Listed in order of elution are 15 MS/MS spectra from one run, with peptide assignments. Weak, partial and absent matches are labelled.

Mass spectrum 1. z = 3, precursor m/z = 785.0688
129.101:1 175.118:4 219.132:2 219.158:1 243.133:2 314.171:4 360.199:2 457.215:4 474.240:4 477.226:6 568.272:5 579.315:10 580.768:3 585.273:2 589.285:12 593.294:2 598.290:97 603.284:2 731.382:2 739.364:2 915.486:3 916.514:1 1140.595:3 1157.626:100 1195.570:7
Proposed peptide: unknown

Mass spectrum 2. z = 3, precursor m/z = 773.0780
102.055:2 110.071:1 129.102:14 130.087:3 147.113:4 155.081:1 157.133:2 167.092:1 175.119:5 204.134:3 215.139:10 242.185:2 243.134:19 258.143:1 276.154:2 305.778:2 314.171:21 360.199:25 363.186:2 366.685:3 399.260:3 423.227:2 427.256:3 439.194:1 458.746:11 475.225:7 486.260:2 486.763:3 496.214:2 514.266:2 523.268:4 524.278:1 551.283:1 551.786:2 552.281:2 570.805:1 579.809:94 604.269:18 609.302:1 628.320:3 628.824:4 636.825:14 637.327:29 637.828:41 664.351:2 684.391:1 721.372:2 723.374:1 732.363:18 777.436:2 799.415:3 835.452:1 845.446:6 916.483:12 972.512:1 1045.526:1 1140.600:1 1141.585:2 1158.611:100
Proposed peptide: not identified

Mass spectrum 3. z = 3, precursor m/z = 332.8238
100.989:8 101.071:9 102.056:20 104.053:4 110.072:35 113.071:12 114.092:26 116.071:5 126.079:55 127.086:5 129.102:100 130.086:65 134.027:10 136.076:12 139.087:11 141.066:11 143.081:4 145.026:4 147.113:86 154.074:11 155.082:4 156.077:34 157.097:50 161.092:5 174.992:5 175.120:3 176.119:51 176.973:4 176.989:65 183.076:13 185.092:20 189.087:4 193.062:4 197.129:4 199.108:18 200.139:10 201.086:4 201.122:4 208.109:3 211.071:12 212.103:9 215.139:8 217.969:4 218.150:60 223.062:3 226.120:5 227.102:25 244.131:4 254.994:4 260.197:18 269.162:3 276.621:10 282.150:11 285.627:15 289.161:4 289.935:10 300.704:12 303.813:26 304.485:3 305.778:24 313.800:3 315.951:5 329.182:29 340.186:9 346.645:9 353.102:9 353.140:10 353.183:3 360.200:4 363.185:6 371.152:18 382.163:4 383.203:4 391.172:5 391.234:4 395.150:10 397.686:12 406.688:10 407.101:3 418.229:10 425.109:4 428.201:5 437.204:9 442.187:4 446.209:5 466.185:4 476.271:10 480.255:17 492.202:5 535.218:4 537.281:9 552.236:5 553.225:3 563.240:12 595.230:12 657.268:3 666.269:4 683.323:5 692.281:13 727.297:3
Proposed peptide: SPELQAEAK + an aluminium ion in place of three protons (+23.958 Da) (site open), 0.90
Annotated peaks: immonium Q at 101.071, immonium E at 102.056, y1-H2O at 129.102, y1-NH3 at 130.086, y1 at 147.113, a2 at 157.097, b2 at 185.092, y2-H2O at 200.139, y2-NH3 at 201.122, y2 at 218.150, y5-H2O^2 at 276.621, y5^2 at 285.627, y8^3 at 303.813, internal PEL at 340.186, internal QAE[Cation:Al] at 353.102, y3-H2O at 353.140, y3 at 371.152, y7-H2O^2 at 397.686, y7^2 at 406.688, y4 at 442.187, y8-H2O^2 at 446.209, internal LQAE[Cation:Al] at 466.185, y5-H2O at 552.236, y5-NH3 at 553.225, y6 at 683.323, internal PELQAE[Cation:Al] at 692.281

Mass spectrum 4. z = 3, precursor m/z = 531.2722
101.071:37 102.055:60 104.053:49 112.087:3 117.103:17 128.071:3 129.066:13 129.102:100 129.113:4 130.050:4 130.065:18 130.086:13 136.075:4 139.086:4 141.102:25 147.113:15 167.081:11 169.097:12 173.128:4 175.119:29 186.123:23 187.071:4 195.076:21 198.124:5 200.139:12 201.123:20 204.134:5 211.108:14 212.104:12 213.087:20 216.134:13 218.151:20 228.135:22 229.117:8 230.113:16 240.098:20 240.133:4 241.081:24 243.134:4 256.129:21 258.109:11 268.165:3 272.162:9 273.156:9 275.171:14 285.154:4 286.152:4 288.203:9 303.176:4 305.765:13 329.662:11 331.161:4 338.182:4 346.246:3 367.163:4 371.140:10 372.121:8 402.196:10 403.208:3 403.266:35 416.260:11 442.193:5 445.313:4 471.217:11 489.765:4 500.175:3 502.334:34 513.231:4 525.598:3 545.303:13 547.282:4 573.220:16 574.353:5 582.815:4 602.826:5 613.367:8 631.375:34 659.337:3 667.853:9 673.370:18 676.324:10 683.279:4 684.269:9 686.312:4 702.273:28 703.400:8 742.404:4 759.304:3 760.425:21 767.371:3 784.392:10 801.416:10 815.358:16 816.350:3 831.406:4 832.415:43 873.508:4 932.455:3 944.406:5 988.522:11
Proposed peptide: QEMSKDLEEVK[Carbamidomethyl]AK, 0.70
Annotated peaks: a1 at 101.071, immonium E at 102.055, immonium M at 104.053, y1-H2O at 129.102, y1-NH3 at 130.086, y1 at 147.113, y2-H2O at 200.139, y2-NH3 at 201.123, y2 at 218.151, a2 at 230.113, b2-H2O at 240.098, b2-NH3 at 241.081, b2 at 258.109, internal SKD at 331.161, b3-H2O at 371.140, b3-NH3 at 372.121, y3 at 403.266, y4 at 502.334, precursor-NH3^3 at 525.598, y5-H2O at 613.367, y5 at 631.375, y11-NH3^2 at 659.337, y11^2 at 667.853, b6-NH3 at 702.273, y6-H2O at 742.404, y6 at 760.425, b7-NH3 at 815.358, y7 at 873.508, b8-NH3 at 944.406, y8 at 988.522

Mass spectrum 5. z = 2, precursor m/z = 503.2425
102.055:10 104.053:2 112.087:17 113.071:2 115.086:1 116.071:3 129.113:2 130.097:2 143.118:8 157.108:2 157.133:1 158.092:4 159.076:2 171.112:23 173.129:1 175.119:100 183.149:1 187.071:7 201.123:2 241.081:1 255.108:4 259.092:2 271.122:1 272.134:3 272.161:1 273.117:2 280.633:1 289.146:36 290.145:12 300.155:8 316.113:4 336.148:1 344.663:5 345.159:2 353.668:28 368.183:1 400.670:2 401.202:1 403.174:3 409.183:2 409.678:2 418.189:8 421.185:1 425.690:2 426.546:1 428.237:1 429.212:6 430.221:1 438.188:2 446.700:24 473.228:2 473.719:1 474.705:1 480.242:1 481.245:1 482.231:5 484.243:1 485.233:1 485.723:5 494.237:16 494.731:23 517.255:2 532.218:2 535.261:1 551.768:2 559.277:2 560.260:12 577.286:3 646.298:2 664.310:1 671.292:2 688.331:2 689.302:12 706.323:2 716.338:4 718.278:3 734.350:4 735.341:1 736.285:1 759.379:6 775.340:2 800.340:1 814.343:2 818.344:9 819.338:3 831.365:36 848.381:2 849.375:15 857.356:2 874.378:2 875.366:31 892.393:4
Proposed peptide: LGEEMRDR, 0.99
Annotated peaks: immonium E at 102.055, immonium M at 104.053, immonium R-NH3 at 112.087, immonium R at 129.113, a2 at 143.118, y1-H2O at 157.108, y1-NH3 at 158.092, internal GE-CO at 159.076, b2 at 171.112, y1 at 175.119, internal GE at 187.071, internal EE-H2O at 241.081, internal EE at 259.092, y2-H2O at 272.134, a3 at 272.161, y2-NH3 at 273.117, y4-NH3^2 at 280.633, y4^2 at 289.146, y2 at 290.145, b3 at 300.155, internal GEE at 316.113, y5-H2O^2 at 344.663, y5-NH3^2 at 345.159, y5^2 at 353.668, internal MRD at 403.174, y6-H2O^2 at 409.183, y6-NH3^2 at 409.678, y6^2 at 418.189, y3-H2O at 428.237, y7-NH3^2 at 438.188, y7^2 at 446.700, precursor-H2O^2 at 494.237, precursor-NH3^2 at 494.731, internal EMRD at 532.218, y4-H2O at 559.277, y4-NH3 at 560.260, y4 at 577.286, y5-NH3 at 689.302, y5 at 706.323, b6 at 716.338, b7-NH3 at 814.343, y6-NH3 at 818.344, b7 at 831.365, y7-H2O at 874.378, y7-NH3 at 875.366, y7 at 892.393

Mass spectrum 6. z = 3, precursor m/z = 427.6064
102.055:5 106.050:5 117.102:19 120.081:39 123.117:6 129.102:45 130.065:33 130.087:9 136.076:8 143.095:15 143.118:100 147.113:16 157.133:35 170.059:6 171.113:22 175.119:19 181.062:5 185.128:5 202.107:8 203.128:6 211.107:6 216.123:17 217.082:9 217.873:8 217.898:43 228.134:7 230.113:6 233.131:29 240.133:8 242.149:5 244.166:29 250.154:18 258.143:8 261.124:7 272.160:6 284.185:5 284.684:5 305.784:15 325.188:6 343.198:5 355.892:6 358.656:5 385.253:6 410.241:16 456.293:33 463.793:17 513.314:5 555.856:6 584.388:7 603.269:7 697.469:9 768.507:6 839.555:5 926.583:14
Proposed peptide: GLAISAALKPALR, 0.99
Annotated peaks: a2 at 143.118, b2 at 171.113, y1 at 175.119, internal SAA at 230.113, b3 at 242.149, internal AIS at 272.160, y5-NH3^2 at 284.185, internal AISA at 343.198, y4 at 456.293, y9^2 at 463.793, y11^2 at 555.856, y5 at 584.388, y6 at 697.469, y7 at 768.507, y8 at 839.555, y9 at 926.583

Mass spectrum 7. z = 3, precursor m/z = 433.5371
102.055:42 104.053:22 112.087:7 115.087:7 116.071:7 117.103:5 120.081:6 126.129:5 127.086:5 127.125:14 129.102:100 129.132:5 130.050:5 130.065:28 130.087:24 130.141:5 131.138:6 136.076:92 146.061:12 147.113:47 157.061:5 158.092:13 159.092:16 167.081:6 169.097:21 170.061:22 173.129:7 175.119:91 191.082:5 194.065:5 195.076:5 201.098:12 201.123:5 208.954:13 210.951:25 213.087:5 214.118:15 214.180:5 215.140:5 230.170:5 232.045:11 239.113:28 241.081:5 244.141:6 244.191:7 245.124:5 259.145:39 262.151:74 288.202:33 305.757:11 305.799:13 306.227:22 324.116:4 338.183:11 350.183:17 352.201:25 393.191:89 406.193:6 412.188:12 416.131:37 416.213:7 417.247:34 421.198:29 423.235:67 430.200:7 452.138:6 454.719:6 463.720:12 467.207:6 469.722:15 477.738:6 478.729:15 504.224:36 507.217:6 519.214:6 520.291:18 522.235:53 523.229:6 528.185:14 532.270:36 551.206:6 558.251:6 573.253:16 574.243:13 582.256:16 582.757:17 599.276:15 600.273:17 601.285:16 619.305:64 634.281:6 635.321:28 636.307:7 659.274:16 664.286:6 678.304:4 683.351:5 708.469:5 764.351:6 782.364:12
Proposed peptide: no peptide assigned

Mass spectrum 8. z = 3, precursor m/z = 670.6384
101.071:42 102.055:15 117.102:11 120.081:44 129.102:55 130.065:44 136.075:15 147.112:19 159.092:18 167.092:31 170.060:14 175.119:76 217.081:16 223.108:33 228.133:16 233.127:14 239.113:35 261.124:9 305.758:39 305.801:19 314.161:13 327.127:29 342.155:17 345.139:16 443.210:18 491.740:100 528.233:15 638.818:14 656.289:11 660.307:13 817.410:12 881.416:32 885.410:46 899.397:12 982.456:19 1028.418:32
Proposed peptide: [Carbamidomethyl]-HFWQQDEPPQSPWDR, 0.25 or H[Carbamidomethyl]FWQQDEPPQSPWDR, 0.15
Annotated peaks (first sequence): immonium Q at 101.071, immonium E at 102.055, immonium F at 120.081, immonium W at 159.092, a1 at 167.092, y1 at 175.119, a2 at 314.161, b2 at 342.155, y7^2 at 443.210, y8^2 at 491.740, b3 at 528.233, b4 at 656.289, y5 at 660.307, y7 at 885.410, y8 at 982.456, b7 at 1028.418

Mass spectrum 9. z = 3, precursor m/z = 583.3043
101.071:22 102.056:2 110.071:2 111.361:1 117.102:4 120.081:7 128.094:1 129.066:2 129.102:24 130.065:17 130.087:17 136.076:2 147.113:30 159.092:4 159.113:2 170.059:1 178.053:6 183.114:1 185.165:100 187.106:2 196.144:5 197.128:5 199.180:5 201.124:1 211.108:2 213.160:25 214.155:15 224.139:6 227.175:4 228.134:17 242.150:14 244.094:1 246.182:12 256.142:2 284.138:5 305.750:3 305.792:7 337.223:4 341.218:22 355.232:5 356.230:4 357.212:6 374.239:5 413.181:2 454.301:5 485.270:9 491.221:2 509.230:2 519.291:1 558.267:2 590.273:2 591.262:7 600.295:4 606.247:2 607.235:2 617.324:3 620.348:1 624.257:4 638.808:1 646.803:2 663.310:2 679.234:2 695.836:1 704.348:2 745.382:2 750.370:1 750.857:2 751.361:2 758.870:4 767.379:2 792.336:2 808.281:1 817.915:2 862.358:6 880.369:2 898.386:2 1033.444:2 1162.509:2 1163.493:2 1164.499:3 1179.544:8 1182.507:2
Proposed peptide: IVQILPWEQNEQVK, carrying an aluminium ion in place of three protons (+23.958 Da) at an undetermined site, 0.90
Annotated peaks: immonium Q at 101.071, immonium E at 102.056, y1-H2O at 129.102, y1-NH3 at 130.087, y1 at 147.113, immonium W at 159.092, a2 at 185.165, internal IL-CO at 199.180, b2 at 213.160, internal QI-CO at 214.155, internal IL at 227.175, internal VQ at 228.134, internal QI at 242.150, internal NE at 244.094, y2 at 246.182, internal PW-CO at 256.142, internal PW at 284.138, b3 at 341.218, internal QIL at 355.232, y3-H2O at 356.230, y3-NH3 at 357.212, y3 at 374.239, b4 at 454.301, y4-H2O at 485.270, y9^2 at 591.262, y5-NH3 at 600.295, y5 at 617.324, y11-NH3^2 at 695.836, y11^2 at 704.348, y6 at 745.382, internal PWE[Cation:Al]QNE at 808.281, y13^2 at 817.915, y7-H2O at 880.369, y7 at 898.386, y9-H2O at 1163.493, y9-NH3 at 1164.499

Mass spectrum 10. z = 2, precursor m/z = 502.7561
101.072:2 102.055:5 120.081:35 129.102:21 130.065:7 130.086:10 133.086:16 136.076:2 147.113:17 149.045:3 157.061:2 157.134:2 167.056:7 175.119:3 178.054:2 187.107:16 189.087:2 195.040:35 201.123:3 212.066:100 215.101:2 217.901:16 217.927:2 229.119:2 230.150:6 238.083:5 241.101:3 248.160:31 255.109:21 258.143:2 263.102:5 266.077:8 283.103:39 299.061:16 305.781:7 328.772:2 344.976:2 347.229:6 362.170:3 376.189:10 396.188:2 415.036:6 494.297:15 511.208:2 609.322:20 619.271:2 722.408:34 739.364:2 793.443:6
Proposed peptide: N[Ammonia-loss]NALDFVTK, 0.35 or NN[Ammonia-loss]ALDFVTK, 0.35
Annotated peaks (first sequence): immonium F at 120.081, y1-H2O at 129.102, y1-NH3 at 130.086, y1 at 147.113, b2-NH3 at 195.040, internal VT at 201.123, b2 at 212.066, internal LD at 229.119, y2-H2O at 230.150, y2 at 248.160, a3 at 255.109, internal DF at 263.102, b3-NH3 at 266.077, b3 at 283.103, y3 at 347.229, internal DFV at 362.170, internal LDF at 376.189, b4 at 396.188, y4 at 494.297, y5 at 609.322, y6 at 722.408, y7 at 793.443

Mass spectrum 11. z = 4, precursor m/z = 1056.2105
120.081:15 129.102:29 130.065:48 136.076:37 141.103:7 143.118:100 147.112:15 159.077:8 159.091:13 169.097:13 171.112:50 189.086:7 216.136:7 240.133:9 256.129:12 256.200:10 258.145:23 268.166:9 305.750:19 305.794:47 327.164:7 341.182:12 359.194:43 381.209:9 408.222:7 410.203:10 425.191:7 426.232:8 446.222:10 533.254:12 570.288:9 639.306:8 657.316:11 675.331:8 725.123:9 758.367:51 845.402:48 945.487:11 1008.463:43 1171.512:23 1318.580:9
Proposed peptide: GISTSAASPAVGTVGMDM[Oxidation]DEDDDFSKWNFYYSPQSSPDK with an M+3 precursor, 0.40 or GISTSAASPAVGTVGM[Oxidation]DMDEDDDFSKWNFYYSPQSSPDK with an M+3 precursor, 0.35 or GISTSAASPAVGTVGMDMDEDDDFSKW[Oxidation]NFYYSPQSSPDK with an M+3 precursor, 0.15
Annotated peaks (first sequence): immonium F at 120.081, y1-H2O at 129.102, immonium Y at 136.076, internal PA-CO at 141.103, a2 at 143.118, y1 at 147.112, internal SA at 159.077, immonium W at 159.091, internal PA at 169.097, b2 at 171.112, internal ST at 189.086, internal SK at 216.136, b3-H2O at 240.133, internal ASP at 256.129, b3 at 258.145, internal PAV at 268.166, internal AASP at 327.164, b4-H2O at 341.182, b4 at 359.194, internal PAVGT at 426.232, b5 at 446.222, y5 at 533.254, b7-H2O at 570.288, b8-H2O at 657.316, b8 at 675.331, y7 at 758.367, y8 at 845.402, y9 at 1008.463, y10 at 1171.512, y11 at 1318.580

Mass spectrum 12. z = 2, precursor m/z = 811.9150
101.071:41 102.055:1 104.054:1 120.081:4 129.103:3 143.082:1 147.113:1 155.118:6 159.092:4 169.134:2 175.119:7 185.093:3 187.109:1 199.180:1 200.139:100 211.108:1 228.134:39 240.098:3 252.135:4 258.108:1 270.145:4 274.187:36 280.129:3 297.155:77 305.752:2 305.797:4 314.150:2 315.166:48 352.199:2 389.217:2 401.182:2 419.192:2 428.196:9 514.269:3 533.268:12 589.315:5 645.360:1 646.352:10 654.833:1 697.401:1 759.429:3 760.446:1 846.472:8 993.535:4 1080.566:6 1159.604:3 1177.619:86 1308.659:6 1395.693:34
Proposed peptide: [Carbamidomethyl]-AVSMPSFSILGSDVR, 0.70
Annotated peaks: a1 at 101.071, immonium M at 104.054, immonium F at 120.081, y1 at 175.119, internal PS at 185.093, internal VS at 187.109, a2 at 200.139, b2 at 228.134, y2 at 274.187, b3-H2O at 297.155, b3 at 315.166, y3 at 389.217, internal PSFS at 419.192, b4-H2O at 428.196, y5 at 533.268, y11^2 at 589.315, internal PSFSIL at 645.360, y6 at 646.352, y12^2 at 654.833, y7 at 759.429, y8 at 846.472, y9 at 993.535, y10 at 1080.566, y11-H2O at 1159.604, y11 at 1177.619, y12 at 1308.659, y13 at 1395.693

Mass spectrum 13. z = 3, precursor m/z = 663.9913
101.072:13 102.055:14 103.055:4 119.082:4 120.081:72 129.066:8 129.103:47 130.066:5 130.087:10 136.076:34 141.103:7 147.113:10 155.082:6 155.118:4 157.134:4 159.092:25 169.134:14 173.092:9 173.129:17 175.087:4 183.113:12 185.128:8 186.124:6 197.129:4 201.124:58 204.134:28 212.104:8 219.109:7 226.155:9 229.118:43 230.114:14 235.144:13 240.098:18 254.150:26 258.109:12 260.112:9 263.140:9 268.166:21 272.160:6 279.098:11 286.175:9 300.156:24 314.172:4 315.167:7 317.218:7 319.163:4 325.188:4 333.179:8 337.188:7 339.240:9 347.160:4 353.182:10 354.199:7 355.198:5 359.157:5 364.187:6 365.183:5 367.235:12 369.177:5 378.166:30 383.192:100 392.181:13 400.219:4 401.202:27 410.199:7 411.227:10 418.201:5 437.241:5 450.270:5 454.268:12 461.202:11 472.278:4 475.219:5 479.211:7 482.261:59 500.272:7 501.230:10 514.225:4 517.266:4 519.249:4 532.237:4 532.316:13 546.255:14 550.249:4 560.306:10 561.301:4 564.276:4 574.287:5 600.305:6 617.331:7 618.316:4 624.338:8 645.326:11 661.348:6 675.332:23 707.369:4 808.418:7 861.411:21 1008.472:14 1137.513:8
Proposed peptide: EQLGPVTQEFWDNLE[Carbamidomethyl]K, 0.70
Annotated peaks: immonium Q at 101.072, a1 at 102.055, immonium F at 120.081, y1-H2O at 129.103, y1-NH3 at 130.087, y1 at 147.113, immonium W at 159.092, a2 at 230.114, b2-H2O at 240.098, internal GPV at 254.150, b2 at 258.109, internal LGP at 268.166, y2-H2O at 315.167, y2 at 333.179, b3-H2O at 353.182, internal GPVT at 355.198, internal TQE at 359.157, internal LGPV at 367.235, b4-H2O at 410.199, y4 at 560.306, b6 at 624.338, y5 at 675.332, b7-H2O at 707.369, y6 at 861.411, y7 at 1008.472, y8 at 1137.513

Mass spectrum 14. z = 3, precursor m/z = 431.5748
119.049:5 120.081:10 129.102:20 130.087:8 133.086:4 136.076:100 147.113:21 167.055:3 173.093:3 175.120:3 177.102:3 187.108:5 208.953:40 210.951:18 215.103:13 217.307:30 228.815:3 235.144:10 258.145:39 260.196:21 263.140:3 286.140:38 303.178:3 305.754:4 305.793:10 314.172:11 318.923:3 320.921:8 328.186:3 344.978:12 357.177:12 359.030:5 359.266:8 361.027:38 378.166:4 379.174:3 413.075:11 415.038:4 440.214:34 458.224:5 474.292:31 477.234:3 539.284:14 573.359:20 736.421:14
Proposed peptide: [Carbamidomethyl]-DLATVYVDVLK, 0.60 or D[Carbamidomethyl]LATVYVDVLK, 0.10
Annotated peaks (first sequence): y1-H2O at 129.102, y1-NH3 at 130.087, immonium Y at 136.076, y1 at 147.113, internal AT at 173.093, internal VD-CO at 187.108, internal VD at 215.103, internal VY-CO at 235.144, a2 at 258.145, y2 at 260.196, internal VY at 263.140, b2 at 286.140, internal VDV at 314.172, internal DVL at 328.186, b3 at 357.177, y3 at 359.266, internal YVD at 378.166, b4-H2O at 440.214, b4 at 458.224, y4 at 474.292, internal VYVD at 477.234, b5-H2O at 539.284, y5 at 573.359, y6 at 736.421

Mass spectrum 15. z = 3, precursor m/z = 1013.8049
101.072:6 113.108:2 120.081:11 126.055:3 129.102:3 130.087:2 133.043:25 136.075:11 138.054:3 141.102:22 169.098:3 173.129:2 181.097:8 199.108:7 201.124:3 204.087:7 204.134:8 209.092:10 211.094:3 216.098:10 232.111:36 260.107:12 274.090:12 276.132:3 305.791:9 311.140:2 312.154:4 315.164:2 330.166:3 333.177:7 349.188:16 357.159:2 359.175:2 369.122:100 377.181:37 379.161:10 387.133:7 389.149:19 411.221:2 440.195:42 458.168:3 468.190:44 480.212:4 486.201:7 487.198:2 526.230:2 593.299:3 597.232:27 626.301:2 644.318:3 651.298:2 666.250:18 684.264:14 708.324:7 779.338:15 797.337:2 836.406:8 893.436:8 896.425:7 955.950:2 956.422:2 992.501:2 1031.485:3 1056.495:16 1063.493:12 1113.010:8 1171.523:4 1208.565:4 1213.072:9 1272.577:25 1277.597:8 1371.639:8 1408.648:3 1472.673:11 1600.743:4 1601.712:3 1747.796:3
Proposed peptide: EPC[Carbamidomethyl]VESLVSQYFQTVTDYGKDLM[Oxidation]E[Carbamidomethyl]K, 0.55 or EPC[Carbamidomethyl]VESLVSQYFQTVTDYGKDLM[Oxidation]EK[Carbamidomethyl], 0.20
Annotated peaks (first sequence): immonium Q at 101.072, immonium F at 120.081, y1-H2O at 129.102, y1-NH3 at 130.087, immonium C(cam) at 133.043, immonium Y at 136.075, internal SL-CO at 173.129, a2 at 199.108, internal SL at 201.124, b2-H2O at 209.092, internal SQ at 216.098, internal C[Carbamidomethyl]V-CO at 232.111, internal C[Carbamidomethyl]V at 260.107, internal FQ at 276.132, internal YF at 311.140, internal ESL-H2O at 312.154, y2-H2O at 315.164, internal ESL at 330.166, y2 at 333.177, internal YGK at 349.188, internal PC[Carbamidomethyl]V at 357.159, b3-H2O at 369.122, internal FQT at 377.181, internal SQY at 379.161, b3 at 387.133, internal C[Carbamidomethyl]VE at 389.149, b4-H2O at 468.190, y3 at 480.212, b4 at 486.201, internal SQYF at 526.230, y4 at 593.299, b5-H2O at 597.232, y5-CH4SO at 644.318, b6-H2O at 684.264, y5 at 708.324, b7-H2O at 797.337, y6 at 836.406, y7 at 893.436, b8-H2O at 896.425, y15^2 at 955.950, y8-CH4SO at 992.501, y17-CH4SO^2 at 1031.485, y8 at 1056.495, y17^2 at 1063.493, y18^2 at 1113.010, y9 at 1171.523, y20^2 at 1213.072, y10 at 1272.577, y21^2 at 1277.597, y11 at 1371.639, y12 at 1472.673, y13 at 1600.743, y14 at 1747.796

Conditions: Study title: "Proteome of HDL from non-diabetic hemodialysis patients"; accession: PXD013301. Sample source (organism): Homo sapiens. Sample details: material: HDL from plasma; clinical group: hemodialysis, non-diabetic. Enzyme used for proteolysis: trypsin. Source instrument: Q Exactive.